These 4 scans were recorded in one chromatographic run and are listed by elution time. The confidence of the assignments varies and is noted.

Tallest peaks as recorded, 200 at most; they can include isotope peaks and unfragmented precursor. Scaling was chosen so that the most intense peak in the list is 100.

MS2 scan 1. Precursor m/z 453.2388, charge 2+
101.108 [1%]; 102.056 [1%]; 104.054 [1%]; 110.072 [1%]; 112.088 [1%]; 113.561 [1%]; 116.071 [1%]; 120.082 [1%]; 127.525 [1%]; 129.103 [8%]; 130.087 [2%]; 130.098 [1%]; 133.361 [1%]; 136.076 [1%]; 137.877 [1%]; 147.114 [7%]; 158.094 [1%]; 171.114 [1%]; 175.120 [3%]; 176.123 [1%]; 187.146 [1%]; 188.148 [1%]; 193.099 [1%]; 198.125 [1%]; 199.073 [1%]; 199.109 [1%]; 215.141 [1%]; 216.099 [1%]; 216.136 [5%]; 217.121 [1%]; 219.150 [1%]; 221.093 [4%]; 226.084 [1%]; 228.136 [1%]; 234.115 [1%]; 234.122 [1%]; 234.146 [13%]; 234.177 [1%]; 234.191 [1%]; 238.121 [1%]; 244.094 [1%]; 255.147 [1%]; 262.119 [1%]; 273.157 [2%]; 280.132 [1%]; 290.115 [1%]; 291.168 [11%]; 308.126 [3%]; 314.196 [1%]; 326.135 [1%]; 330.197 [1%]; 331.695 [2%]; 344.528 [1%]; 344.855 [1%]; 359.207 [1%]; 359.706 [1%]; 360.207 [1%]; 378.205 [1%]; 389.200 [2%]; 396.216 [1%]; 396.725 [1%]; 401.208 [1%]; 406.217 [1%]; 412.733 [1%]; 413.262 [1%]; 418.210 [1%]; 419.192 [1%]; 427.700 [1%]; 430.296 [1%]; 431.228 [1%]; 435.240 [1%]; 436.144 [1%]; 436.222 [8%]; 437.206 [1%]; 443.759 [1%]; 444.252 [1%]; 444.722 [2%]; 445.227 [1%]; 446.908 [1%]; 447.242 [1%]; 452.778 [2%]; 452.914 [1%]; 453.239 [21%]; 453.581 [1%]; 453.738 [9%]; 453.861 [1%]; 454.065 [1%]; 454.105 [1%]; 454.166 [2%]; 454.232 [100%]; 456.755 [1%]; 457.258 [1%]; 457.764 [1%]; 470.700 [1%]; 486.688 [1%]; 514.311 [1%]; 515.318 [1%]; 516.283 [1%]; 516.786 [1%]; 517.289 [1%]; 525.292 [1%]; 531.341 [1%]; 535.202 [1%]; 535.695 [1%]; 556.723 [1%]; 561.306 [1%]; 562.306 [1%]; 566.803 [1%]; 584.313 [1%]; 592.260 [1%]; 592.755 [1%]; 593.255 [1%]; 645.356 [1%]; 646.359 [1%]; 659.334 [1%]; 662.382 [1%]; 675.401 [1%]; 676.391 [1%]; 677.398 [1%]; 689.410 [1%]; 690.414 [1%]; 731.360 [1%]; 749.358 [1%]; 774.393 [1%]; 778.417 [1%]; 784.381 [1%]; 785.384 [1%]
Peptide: NEMTVRR
Assignment confidence: weak
Other contenders: none close
Assigned peaks: 102.056 is immonium E | 104.054 is immonium M | 112.088 is immonium R-NH3 | 158.094 is y1-NH3 | 175.120 is y1 | 176.123 is y1 isotope | 216.099 is a2 | 226.084 is b2-H2O | 244.094 is b2 | 314.196 is y2-NH3 | 331.695 is y5++ | 396.216 is y6++ | 413.262 is y3-NH3 | 430.296 is y3 | 444.722 is parent-NH3++ | 445.227 is parent-NH3++ isotope | 453.239 is parent++ | 453.738 is parent++ isotope | 514.311 is y4-NH3 | 515.318 is y4-NH3 isotope | 531.341 is y4 | 645.356 is y5-NH3 | 646.359 is y5-NH3 isotope | 662.382 is y5 | 731.360 is b6 | 774.393 is y6-NH3

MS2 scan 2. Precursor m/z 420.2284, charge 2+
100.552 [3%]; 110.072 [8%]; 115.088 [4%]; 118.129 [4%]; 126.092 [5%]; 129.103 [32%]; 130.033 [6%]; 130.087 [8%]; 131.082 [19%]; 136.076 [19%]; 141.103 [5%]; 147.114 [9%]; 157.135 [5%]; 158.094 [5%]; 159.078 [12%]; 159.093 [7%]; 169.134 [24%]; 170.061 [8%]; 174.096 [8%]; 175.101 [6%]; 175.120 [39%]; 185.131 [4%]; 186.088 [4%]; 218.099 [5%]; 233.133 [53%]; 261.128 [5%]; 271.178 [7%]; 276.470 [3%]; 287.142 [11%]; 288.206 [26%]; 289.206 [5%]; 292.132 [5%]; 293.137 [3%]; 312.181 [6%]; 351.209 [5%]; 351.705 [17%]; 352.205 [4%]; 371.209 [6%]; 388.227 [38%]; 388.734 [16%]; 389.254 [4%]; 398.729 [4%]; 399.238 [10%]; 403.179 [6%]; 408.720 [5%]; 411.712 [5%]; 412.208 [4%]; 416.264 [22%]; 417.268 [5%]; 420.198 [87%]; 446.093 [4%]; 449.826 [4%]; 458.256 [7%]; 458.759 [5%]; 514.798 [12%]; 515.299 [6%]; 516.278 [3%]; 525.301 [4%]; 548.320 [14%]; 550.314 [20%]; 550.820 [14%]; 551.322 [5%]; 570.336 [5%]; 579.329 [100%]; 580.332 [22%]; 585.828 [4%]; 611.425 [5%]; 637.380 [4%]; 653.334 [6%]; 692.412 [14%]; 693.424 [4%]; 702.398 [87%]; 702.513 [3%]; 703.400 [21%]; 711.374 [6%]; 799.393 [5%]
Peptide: unknown

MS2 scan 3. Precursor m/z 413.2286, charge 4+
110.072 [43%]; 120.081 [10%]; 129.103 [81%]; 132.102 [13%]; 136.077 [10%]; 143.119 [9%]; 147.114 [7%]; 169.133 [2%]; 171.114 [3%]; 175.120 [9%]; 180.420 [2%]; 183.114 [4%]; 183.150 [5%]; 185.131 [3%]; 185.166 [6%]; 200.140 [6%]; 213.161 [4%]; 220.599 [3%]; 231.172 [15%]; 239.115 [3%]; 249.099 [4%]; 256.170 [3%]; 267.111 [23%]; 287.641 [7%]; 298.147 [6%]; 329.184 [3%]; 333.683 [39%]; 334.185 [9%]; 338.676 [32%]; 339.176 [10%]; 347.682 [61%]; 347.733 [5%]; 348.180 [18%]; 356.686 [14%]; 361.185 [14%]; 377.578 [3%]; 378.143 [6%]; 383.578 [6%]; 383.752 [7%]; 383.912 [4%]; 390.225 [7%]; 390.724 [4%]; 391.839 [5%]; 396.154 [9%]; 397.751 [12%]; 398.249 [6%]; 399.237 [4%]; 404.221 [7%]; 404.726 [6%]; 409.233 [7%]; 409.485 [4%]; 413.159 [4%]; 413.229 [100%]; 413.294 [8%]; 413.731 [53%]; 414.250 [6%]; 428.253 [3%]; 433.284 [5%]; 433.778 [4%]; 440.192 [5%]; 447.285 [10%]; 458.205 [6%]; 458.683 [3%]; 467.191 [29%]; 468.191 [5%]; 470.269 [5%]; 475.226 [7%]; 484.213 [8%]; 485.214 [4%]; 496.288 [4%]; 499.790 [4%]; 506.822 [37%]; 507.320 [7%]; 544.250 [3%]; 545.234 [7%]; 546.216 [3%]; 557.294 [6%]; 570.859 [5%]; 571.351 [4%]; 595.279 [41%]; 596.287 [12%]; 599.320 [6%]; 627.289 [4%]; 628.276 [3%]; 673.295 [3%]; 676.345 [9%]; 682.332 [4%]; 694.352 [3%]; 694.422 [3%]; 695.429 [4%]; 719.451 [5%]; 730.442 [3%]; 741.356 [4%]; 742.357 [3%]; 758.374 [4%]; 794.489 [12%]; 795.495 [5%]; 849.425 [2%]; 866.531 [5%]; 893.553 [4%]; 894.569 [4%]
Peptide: unassigned

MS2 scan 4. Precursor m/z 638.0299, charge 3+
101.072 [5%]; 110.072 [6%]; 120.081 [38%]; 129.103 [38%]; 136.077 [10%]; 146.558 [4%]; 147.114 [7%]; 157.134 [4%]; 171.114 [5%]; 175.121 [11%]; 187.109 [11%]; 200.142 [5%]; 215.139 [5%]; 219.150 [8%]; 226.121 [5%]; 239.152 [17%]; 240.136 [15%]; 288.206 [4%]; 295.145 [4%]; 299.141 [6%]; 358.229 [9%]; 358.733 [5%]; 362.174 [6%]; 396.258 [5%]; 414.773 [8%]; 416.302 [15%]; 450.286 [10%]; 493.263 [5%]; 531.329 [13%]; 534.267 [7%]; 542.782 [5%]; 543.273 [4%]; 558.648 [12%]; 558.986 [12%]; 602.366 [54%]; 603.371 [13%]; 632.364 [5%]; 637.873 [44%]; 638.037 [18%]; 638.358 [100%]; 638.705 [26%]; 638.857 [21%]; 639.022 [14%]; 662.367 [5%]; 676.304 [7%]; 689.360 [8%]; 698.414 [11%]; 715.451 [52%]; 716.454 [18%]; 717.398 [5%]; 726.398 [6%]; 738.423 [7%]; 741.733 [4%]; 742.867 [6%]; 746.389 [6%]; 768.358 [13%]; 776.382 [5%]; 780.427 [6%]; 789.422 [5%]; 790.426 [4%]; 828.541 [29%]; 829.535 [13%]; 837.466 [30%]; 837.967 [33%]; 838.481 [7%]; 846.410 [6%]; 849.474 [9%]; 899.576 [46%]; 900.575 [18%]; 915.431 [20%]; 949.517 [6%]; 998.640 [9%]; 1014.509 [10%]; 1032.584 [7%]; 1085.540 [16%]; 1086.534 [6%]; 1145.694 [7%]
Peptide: no reliable match

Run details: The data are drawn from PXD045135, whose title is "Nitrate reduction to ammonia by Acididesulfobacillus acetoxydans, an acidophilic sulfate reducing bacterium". Biological source: Acididesulfobacillus acetoxydans. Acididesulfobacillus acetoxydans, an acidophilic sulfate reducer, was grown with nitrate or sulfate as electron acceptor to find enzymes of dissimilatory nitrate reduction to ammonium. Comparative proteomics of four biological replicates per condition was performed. Sample details: strain: DSM 29876; material: cells; medium: anoxic basal medium with glycerol and yeast extract; time: mid-exponential phase; treatment: nitrate as electron acceptor (20 mM nitrate). Digestion protease: trypsin. For these measurements the instrument was Orbitrap Exploris 480 and fragmentation was done by HCD.